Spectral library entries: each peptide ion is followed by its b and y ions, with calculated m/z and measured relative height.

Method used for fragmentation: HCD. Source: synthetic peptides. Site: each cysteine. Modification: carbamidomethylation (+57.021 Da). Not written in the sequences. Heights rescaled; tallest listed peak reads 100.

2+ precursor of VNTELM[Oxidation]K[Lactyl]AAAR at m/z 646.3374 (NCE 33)
175.1190 | 68 "y1"
214.1186 | 78 "b2"
246.1561 | 36 "y2"
315.1663 | 40 "b3"
317.1932 | 48 "y3"
368.1945 | 8 "y6++"
388.2303 | 69 "y4"
424.7366 | 14 "y7++"
444.2089 | 11 "b4"
539.7817 | 6 "y9++"
557.2930 | 5 "b5"
588.3464 | 83 "y5"
596.8032 | 6 "y10++"
704.3284 | 16 "b6"
735.3818 | 81 "y6"
848.4658 | 100 "y7"
975.4816 | 14 "b8"
977.5084 | 48 "y8"
1078.5562 | 49 "y9"
1117.5558 | 5 "b10"
1192.5990 | 14 "y10"

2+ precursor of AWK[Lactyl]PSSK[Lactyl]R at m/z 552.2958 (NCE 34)
175.1190 | 5 "y1"
258.1237 | 11 "b2"
275.1532 | 4 "y4++"
323.6796 | 3 "y5++"
375.2350 | 1 "y2"
423.7376 | 9 "y6++"
458.2398 | 10 "b3"
462.2671 | 1 "y3"
549.2991 | 5 "y4"
646.3519 | 100 "y5"
846.4680 | 20 "y6"

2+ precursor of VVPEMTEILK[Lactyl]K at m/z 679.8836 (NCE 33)
147.1128 | 16 "y1"
199.1441 | 16 "b2"
296.1969 | 1 "b3"
347.2289 | 35 "y2"
402.2473 | 1 "y6++"
425.2395 | 1 "b4"
460.3130 | 27 "y3"
467.7675 | 1 "y7++"
573.3970 | 17 "y4"
580.8152 | 100 "y9++"
630.3494 | 2 "y10++"
657.3276 | 1 "b6"
702.4396 | 15 "y5"
803.4873 | 43 "y6"
899.4543 | 1 "b8"
934.5278 | 82 "y7"
1063.5704 | 46 "y8"
1160.6232 | 57 "y9"

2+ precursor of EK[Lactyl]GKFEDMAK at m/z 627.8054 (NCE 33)
147.1128 | 58 "y1"
218.1499 | 42 "y2"
330.1660 | 21 "b2"
349.1904 | 39 "y3"
387.1874 | 5 "b3"
434.7153 | 2 "y7++"
453.7138 | 3 "b7++"
463.2260 | 8 "y8++"
464.2173 | 21 "y4"
515.2824 | 1 "b4"
519.2341 | 1 "b8++"
563.2841 | 28 "y9++"
593.2599 | 18 "y5"
662.3508 | 4 "b5"
740.3284 | 46 "y6"
791.3934 | 6 "b6"
868.4233 | 10 "y7"
906.4203 | 14 "b7"
925.4448 | 100 "y8"
1037.4608 | 5 "b8"
1108.4979 | 7 "b9"
1125.5609 | 5 "y9"

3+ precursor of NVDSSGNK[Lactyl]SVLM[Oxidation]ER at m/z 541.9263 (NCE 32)
175.1190 | 56 "y1"
214.1186 | 49 "b2"
282.6441 | 8 "y4++"
304.1616 | 17 "y2"
329.1456 | 21 "b3"
332.1783 | 5 "y5++"
416.1776 | 5 "b4"
437.6987 | 7 "b8++"
451.1969 | 28 "y3"
475.7524 | 9 "y7++"
481.2147 | 1 "b9++"
503.2096 | 4 "b5"
560.2311 | 7 "b6"
561.2846 | 3 "y9++"
564.2810 | 100 "y4"
587.2910 | 7 "b11++"
604.8006 | 2 "y10++"
663.3494 | 62 "y5"
674.2740 | 16 "b7"
705.8301 | 6 "y12++"
725.3300 | 1 "b13++"
750.3815 | 87 "y6"
755.3643 | 2 "y13++"
874.3901 | 4 "b8"
950.4976 | 13 "y7"
961.4221 | 1 "b9"
1064.5405 | 2 "y8"
1121.5619 | 2 "y9"

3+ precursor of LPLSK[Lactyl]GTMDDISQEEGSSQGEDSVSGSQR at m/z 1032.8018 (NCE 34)
175.1190 | 61 "y1"
211.1441 | 12 "b2"
303.1775 | 13 "y2"
324.2282 | 12 "b3"
390.2096 | 13 "y3"
447.2310 | 32 "y4"
534.2631 | 99 "y5"
611.3763 | 19 "b5"
633.3315 | 25 "y6"
720.3635 | 59 "y7"
769.4454 | 12 "b7"
835.3904 | 32 "y8"
964.4330 | 11 "y9"
1015.5129 | 16 "b9"
1021.4545 | 100 "y10"
1130.5398 | 48 "b10"
1149.5131 | 18 "y11"
1236.5450 | 24 "y12"
1243.6239 | 26 "b11"
1380.5986 | 27 "y14"
1509.6412 | 13 "y15"

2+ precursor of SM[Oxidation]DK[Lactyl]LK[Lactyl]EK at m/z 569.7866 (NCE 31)
147.1128 | 53 "y1"
235.0747 | 34 "b2"
276.1554 | 19 "y2"
332.1545 | 1 "b5++"
350.1017 | 12 "b3"
432.2126 | 6 "b6++"
452.7529 | 4 "y6++"
476.2715 | 51 "y3"
526.2706 | 18 "y7++"
550.2177 | 11 "b4"
589.3555 | 38 "y4"
663.3018 | 6 "b5"
789.4716 | 25 "y5"
863.4179 | 2 "b6"
904.4986 | 100 "y6"
1051.5339 | 1 "y7"

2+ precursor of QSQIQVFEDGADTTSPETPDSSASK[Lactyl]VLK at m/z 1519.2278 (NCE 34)
216.0979 | 23 "b2"
260.1969 | 12 "y2"
344.1565 | 77 "b3"
457.2405 | 38 "b4"
559.3813 | 15 "y4"
585.2991 | 14 "b5"
684.3675 | 20 "b6"
717.4505 | 20 "y6"
891.5146 | 39 "y8"
1103.5942 | 100 "y10"
1204.6420 | 26 "y11"
1430.7373 | 72 "y13"
1517.7693 | 18 "y14"
1719.8647 | 22 "y16"

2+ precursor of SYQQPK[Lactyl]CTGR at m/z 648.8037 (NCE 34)
175.1190 | 78 "y1"
232.1404 | 22 "y2"
251.1026 | 100 "b2"
333.1881 | 39 "y3"
379.1612 | 70 "b3"
507.2198 | 19 "b4"

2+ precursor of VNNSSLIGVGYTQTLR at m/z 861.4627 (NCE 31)
175.1190 | 18 "y1"
214.1186 | 25 "b2"
288.2030 | 4 "y2"
328.1616 | 9 "b3"
389.2507 | 7 "y3"
415.1936 | 8 "b4"
469.2587 | 2 "y8++"
502.2256 | 2 "b5"
517.3093 | 3 "y4"
615.3097 | 6 "b6"
654.3695 | 1 "y12++"
728.3937 | 1 "b7"
781.4203 | 10 "y6"
838.4418 | 55 "y7"
937.5101 | 14 "y8"
941.5051 | 1 "b10"
994.5316 | 100 "y9"
1107.6157 | 65 "y10"
1220.6997 | 18 "y11"
1307.7318 | 14 "y12"
1394.7638 | 15 "y13"
1508.8068 | 2 "y14"

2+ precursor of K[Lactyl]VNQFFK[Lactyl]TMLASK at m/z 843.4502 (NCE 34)
147.1128 | 40 "y1"
234.1448 | 71 "y2"
300.1918 | 87 "b2"
305.1819 | 57 "y3"
414.2347 | 56 "b3"
418.2660 | 49 "y4"
542.2933 | 24 "b4"
549.3065 | 44 "y5"
569.3006 | 5 "b8++"
650.3542 | 86 "y6"
689.3617 | 14 "b5"
836.4301 | 10 "b6"
850.4703 | 69 "y7"
997.5387 | 100 "y8"
1144.6071 | 84 "y9"
1272.6656 | 24 "y10"
1386.7086 | 100 "y11"
1485.7770 | 15 "y12"

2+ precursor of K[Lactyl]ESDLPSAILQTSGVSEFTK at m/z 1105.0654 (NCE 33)
147.1128 | 8 "y1"
248.1605 | 8 "y2"
330.1660 | 52 "b2"
395.2289 | 14 "y3"
417.1980 | 24 "b3"
532.2249 | 64 "b4"
611.3035 | 28 "y5"
645.3090 | 16 "b5"
710.3719 | 5 "y6"
767.3934 | 15 "y7"
782.9145 | 4 "y15++"
854.4254 | 29 "y8"
900.4309 | 7 "b8"
955.4731 | 35 "y9"
1013.5150 | 6 "b9"
1083.5317 | 26 "y10"
1196.6157 | 46 "y11"
1309.6998 | 18 "y12"
1380.7369 | 10 "y13"
1467.7689 | 12 "y14"
1564.8217 | 100 "y15"
1879.9647 | 6 "y18"

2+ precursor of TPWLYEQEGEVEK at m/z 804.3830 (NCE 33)
147.1128 | 41 "y1"
199.1077 | 35 "b2"
276.1554 | 18 "y2"
375.2238 | 16 "y3"
385.1870 | 58 "b3"
498.2711 | 36 "b4"
504.2664 | 6 "y4"
561.2878 | 43 "y5"
690.3304 | 26 "y6"
705.3328 | 7 "y11++"
753.8592 | 11 "y12++"
790.3770 | 9 "b6"
818.3890 | 22 "y7"
918.4356 | 8 "b7"
947.4316 | 59 "y8"
1110.4950 | 100 "y9"
1223.5790 | 78 "y10"
1233.5422 | 6 "b10"
1409.6583 | 39 "y11"